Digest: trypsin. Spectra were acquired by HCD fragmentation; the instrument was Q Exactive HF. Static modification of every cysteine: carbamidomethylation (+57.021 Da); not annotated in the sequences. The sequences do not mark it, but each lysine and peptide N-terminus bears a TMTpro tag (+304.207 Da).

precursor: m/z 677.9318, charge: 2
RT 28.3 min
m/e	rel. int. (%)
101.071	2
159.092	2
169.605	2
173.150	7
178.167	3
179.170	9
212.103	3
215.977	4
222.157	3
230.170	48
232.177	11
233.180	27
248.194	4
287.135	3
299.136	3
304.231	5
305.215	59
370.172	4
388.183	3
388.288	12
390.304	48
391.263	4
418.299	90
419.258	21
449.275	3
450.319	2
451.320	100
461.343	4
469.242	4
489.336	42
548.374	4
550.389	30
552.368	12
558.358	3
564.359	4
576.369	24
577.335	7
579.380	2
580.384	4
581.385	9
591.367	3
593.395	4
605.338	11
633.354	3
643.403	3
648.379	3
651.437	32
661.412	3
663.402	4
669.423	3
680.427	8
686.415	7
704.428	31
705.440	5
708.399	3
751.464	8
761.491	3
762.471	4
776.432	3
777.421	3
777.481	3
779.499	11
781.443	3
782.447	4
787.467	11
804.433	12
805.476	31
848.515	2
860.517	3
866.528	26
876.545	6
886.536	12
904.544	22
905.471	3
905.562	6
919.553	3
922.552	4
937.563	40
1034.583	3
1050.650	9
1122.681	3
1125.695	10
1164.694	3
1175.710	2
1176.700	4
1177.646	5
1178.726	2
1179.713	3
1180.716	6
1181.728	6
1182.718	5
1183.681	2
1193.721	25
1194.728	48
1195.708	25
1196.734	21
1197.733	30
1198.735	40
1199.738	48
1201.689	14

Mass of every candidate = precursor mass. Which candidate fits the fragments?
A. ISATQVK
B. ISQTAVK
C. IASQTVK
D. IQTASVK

Choice C (IASQTVK). Tally of matched b and y ions: 8 for A, 6 for B, 12 for C and 6 for D.

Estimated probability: 99%
Annotation: 451.320 [y1], 418.299 [b1], 305.215 [tag ion], 390.304 [a1], 489.336 [b2], 937.563 [y6], 651.437 [y3], 805.476 [b5], 704.428 [b4], 550.389 [y2], 866.528 [y5], 576.369 [b3], 904.544 [b6], 886.536 [b6-H2O], 779.499 [y4], 787.467 [b5-H2O], 686.415 [b4-H2O], 876.545 [a6], 762.471 [y4-NH3], 548.374 [a3], 461.343 [a2], 558.358 [b3-H2O], 388.183 [int(ASQT)], 777.481 [a5], 761.491 [y4-H2O], 919.553 [y6-H2O], 669.423 [p-NH3²⁺], 287.135 [int(ASQ)], 101.071 [Imm-Q], 848.515 [y5-H2O]